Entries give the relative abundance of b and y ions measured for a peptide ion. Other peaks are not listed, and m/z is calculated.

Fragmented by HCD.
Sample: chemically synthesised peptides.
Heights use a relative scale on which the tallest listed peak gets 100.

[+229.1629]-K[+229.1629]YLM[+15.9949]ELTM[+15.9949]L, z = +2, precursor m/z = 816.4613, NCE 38
132.102, 3 y1
279.137, 31 y2
380.185, 16 y3
505.809, 16 b4²⁺
570.330, 100 b5²⁺
587.428, 26 b1
626.872, 65 b6²⁺
677.396, 53 b7²⁺
750.491, 19 b2
750.914, 6 b8²⁺
863.576, 21 b3
1010.611, 6 b4
1139.653, 9 b5
1252.738, 6 b6

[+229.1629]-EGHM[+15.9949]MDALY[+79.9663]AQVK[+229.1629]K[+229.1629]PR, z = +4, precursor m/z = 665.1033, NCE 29
175.119, 4 y1
272.172, 17 y2
277.150, 46 b3²⁺
315.218, 4 y3²⁺
350.668, 100 b4²⁺
359.213, 6 b1
362.590, 4 y5³⁺
405.276, 4 y6³⁺
416.188, 15 b5²⁺
416.234, 9 b2
473.702, 92 b6²⁺
493.847, 7 y4²⁺
509.220, 55 b7²⁺
543.382, 8 y5²⁺
547.660, 8 y9³⁺
553.293, 53 b3
565.762, 13 b8²⁺
571.339, 64 y10³⁺
607.411, 9 y6²⁺
609.681, 5 y11³⁺
642.929, 32 y7²⁺
653.361, 15 y12³⁺
687.277, 14 b9²⁺
702.373, 25 y13³⁺
764.444, 47 y8²⁺
767.067, 4 y15³⁺
796.080, 11 b14³⁺
820.986, 37 y9²⁺
856.505, 50 y10²⁺
914.018, 34 y11²⁺
946.396, 5 b6
979.539, 28 y12²⁺

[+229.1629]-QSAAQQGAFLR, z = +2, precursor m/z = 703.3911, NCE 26
175.119, 82 y1
288.203, 10 y2
358.229, 96 b1
435.271, 8 y3
445.261, 28 b2
516.298, 33 b3
563.330, 22 y5
587.335, 30 b4
691.389, 10 y6
715.394, 32 b5
819.447, 19 y7
843.452, 28 b6
890.484, 30 y8
900.474, 10 b7
961.521, 20 y9
971.511, 44 b8
1048.553, 100 y10
1118.579, 33 b9
1231.663, 43 b10

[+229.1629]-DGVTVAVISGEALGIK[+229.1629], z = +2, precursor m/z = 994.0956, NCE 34
345.197, 37 b1
376.276, 100 y1
402.219, 24 b2
489.360, 21 y2
501.287, 67 b3
546.381, 82 y3
602.335, 64 b4
659.465, 33 y4
701.403, 74 b5
730.502, 36 y5
772.440, 99 b6
859.545, 10 y6
871.509, 91 b7
916.567, 33 y7
984.593, 58 b8
1003.599, 72 y8
1071.625, 20 b9
1116.683, 53 y9
1128.646, 5 b10
1215.751, 30 y10
1257.689, 18 b11
1286.788, 39 y11
1328.726, 16 b12
1385.857, 12 y12
1441.810, 12 b13
1486.904, 16 y13
1498.831, 7 b14
1611.916, 7 b15
1642.994, 6 y15

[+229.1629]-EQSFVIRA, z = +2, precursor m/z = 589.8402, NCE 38
246.156, 14 y2
359.240, 13 y3
458.309, 7 y4
487.271, 36 b2
545.316, 48 b7²⁺
574.303, 46 b3
605.377, 9 y5
692.409, 31 y6
721.372, 98 b4
820.440, 100 b5
933.524, 25 b6

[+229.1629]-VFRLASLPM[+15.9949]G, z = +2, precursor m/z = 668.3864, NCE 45
223.075, 63 y2
320.127, 67 y3
329.239, 100 b1
408.768, 33 b5²⁺
452.284, 83 b6²⁺
476.307, 56 b2
508.826, 19 b7²⁺
557.353, 17 b8²⁺
632.408, 28 b3
745.492, 7 b4
816.529, 15 b5
903.561, 41 b6
1016.645, 9 b7

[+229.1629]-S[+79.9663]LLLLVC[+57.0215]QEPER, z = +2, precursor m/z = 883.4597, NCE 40
175.119, 65 y1
304.162, 3 y2
397.169, 33 b1
401.214, 100 y3
510.253, 2 b2
530.257, 9 y4
623.337, 21 b3
658.315, 11 y5
736.421, 20 b4
818.346, 20 y6
849.505, 9 b5
917.415, 29 y7
948.573, 4 b6
1030.499, 37 y8
1143.583, 33 y9
1256.667, 26 y10
1369.751, 21 y11

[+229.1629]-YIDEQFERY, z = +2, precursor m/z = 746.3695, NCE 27
182.081, 3 y1
338.182, 17 y2
393.234, 18 b1
467.225, 3 y3
506.318, 11 b2
614.293, 4 y4
621.345, 93 b3
655.833, 37 b8²⁺
742.352, 22 y5
750.387, 28 b4
871.394, 100 y6
878.446, 31 b5
986.421, 16 y7
1025.514, 16 b6
1099.505, 27 y8
1154.557, 29 b7